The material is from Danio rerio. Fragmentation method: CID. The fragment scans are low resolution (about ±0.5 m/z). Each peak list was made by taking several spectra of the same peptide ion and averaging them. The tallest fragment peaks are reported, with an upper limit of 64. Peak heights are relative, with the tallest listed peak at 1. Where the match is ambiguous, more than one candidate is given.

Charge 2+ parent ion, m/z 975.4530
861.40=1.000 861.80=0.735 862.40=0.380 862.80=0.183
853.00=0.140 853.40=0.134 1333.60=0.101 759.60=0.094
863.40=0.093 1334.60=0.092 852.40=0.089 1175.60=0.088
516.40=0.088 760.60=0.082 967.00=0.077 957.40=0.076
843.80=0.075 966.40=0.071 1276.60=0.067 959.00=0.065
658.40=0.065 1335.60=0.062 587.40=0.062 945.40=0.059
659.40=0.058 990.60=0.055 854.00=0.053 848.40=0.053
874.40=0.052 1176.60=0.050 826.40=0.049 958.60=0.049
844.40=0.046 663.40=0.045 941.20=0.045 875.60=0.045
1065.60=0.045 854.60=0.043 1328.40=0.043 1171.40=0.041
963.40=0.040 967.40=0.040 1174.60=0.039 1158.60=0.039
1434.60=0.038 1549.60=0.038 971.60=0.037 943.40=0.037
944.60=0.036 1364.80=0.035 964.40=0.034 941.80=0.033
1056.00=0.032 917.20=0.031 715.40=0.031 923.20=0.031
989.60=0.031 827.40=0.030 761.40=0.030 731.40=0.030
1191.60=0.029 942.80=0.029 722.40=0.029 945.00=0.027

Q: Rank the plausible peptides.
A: VEPYQGTWDDTAANNIR
Posterior probability: 0.99

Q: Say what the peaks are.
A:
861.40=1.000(y15²⁺) 861.80=0.735(unassigned) 862.40=0.380(unassigned) 862.80=0.183(unassigned)
853.00=0.140(unassigned) 853.40=0.134(unassigned) 1333.60=0.101(y12) 759.60=0.094(y7)
863.40=0.093(unassigned) 1334.60=0.092(y12+i) 852.40=0.089(y15-H2O²⁺) 1175.60=0.088(y10)
516.40=0.088(y4) 760.60=0.082(unassigned) 967.00=0.077(unassigned) 957.40=0.076(unassigned)
843.80=0.075(unassigned) 966.40=0.071(unassigned) 1276.60=0.067(y11) 959.00=0.065(unassigned)
658.40=0.065(y6) 1335.60=0.062(unassigned) 587.40=0.062(y5) 945.40=0.059(unassigned)
659.40=0.058(unassigned) 990.60=0.055(unassigned) 854.00=0.053(unassigned) 848.40=0.053(unassigned)
874.40=0.052(y8) 1176.60=0.050(y10+i) 826.40=0.049(unassigned) 958.60=0.049(unassigned)
844.40=0.046(unassigned) 663.40=0.045(unassigned) 941.20=0.045(unassigned) 875.60=0.045(unassigned)
1065.60=0.045(unassigned) 854.60=0.043(unassigned) 1328.40=0.043(unassigned) 1171.40=0.041(unassigned)
963.40=0.040(unassigned) 967.40=0.040(unassigned) 1174.60=0.039(b10-NH3) 1158.60=0.039(y10-NH3)
1434.60=0.038(b13) 1549.60=0.038(unassigned) 971.60=0.037(y9-H2O) 943.40=0.037(b8-H2O)
944.60=0.036(unassigned) 1364.80=0.035(unassigned) 964.40=0.034(unassigned) 941.80=0.033(unassigned)
1056.00=0.032(unassigned) 917.20=0.031(unassigned) 715.40=0.031(unassigned) 923.20=0.031(unassigned)
989.60=0.031(y9) 827.40=0.030(unassigned) 761.40=0.030(unassigned) 731.40=0.030(y13²⁺)
1191.60=0.029(b10) 942.80=0.029(unassigned) 722.40=0.029(unassigned) 945.00=0.027(unassigned)

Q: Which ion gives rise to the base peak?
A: Ion y15²⁺ is the peak at m/z 861.40: the last 15 residues (PYQGTWDDTAANNIR), charge 2+.

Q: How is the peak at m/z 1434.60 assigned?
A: The m/z 1434.60 peak is b13, meaning the first 13 residues (VEPYQGTWDDTAA), charge 1+.

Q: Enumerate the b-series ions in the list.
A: b10 and b13.

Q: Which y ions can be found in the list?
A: y4, y5, y6, y7, y8, y9, y10, y11, y12, y13 and y15.